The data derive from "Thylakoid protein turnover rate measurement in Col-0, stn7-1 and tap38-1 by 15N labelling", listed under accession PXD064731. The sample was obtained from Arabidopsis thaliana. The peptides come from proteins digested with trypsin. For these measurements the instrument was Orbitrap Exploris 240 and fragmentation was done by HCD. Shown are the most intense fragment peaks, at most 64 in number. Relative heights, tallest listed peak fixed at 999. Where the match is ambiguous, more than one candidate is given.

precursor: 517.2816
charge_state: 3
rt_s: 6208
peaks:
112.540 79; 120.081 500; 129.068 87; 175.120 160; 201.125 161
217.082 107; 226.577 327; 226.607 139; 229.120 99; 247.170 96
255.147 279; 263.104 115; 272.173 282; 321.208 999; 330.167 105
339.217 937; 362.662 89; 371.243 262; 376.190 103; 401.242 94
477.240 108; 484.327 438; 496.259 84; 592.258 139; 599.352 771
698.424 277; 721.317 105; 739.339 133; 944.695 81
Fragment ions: 175.120 is y1 +R | 272.173 is y2 +P | 371.243 is y3 +V | 484.327 is y4 +I | 599.352 is y5 +D | 698.424 is y6 +V | 217.082 is b2 +TD | 330.167 is b3 +I | 477.240 is b4 +F | 592.258 is b5 +D | 739.339 is b6 +F | 255.147 is y2-NH3 | 721.317 is b6-H2O | 201.125 is internal DI-CO | 229.120 is internal DI | 263.104 is internal FD | 376.190 is internal DIF | 120.081 is immonium F
Assignment: TDIFDFLVDIVPR (firm)
Chemical formula: C73H112N16O21 | Monoisotopic mass: 1548.8188 Da | Mass error: +2.7 ppm | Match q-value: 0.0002 | Observed mass: 1548.823 Da